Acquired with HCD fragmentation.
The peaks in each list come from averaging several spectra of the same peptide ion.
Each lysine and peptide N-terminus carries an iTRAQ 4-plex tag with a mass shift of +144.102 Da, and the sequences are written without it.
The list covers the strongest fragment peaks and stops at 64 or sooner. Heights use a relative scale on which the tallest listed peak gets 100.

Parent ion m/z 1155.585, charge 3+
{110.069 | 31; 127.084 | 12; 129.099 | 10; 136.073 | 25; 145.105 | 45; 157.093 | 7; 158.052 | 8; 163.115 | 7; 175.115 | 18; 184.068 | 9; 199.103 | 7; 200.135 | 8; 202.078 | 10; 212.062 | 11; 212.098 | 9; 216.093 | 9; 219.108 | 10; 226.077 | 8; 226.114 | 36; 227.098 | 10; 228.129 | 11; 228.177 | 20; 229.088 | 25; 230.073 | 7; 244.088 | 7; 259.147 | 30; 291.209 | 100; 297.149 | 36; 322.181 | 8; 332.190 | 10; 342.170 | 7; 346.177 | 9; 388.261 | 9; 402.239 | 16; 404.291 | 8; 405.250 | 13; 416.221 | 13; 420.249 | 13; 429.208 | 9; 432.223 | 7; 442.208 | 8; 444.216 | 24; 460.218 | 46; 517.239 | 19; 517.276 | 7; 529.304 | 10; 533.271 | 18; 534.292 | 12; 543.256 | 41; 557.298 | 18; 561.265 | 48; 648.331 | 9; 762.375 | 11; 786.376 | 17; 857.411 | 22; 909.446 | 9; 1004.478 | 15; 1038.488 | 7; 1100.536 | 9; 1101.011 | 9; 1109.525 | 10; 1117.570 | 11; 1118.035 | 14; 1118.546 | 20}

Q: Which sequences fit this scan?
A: NSNTPQAFLIPELNNNEKNEFNNNEK
P(correct): 99%
Other candidates: none

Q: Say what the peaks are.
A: y1 291.21, y2 420.25, y3 534.29, y4 648.33, y5 762.38, y6 909.45, y7 1038.49, y16^2+ 1118.04, b1 259.15, b2 346.18, b3 460.22, b4 561.27, b6 786.38, b7 857.41, b8 1004.48, b9 1117.57, y2-H2O 402.24, y3-NH3 517.28, y16-NH3^2+ 1109.53, b3-H2O 442.21, b4-H2O 543.26, b9-NH3 1100.54, a3 432.22, a4 533.27, int. SN-H2O 184.07, int. TP 199.10, int. LN-CO 200.14, int. SN 202.08, int. NT 216.09, int. AF 219.11, int. NE-H2O 226.08, int. PQ 226.11, int. PE 227.10, int. LN 228.13, int. NN 229.09, int. NE 244.09, int. PQA 297.15, int. AFL 332.19, int. LNN 342.17, int. PQAF 444.22, int. PQAFL 557.30, tag ion 145.11, y16^2+ isotope 1118.55

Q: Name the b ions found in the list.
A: b1, b2, b3, b4, b6, b7, b8 and b9.

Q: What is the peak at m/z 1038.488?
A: The peak at m/z 1038.488 comes from y7, that is, the last 7 residues (EFNNNEK), charge 1+.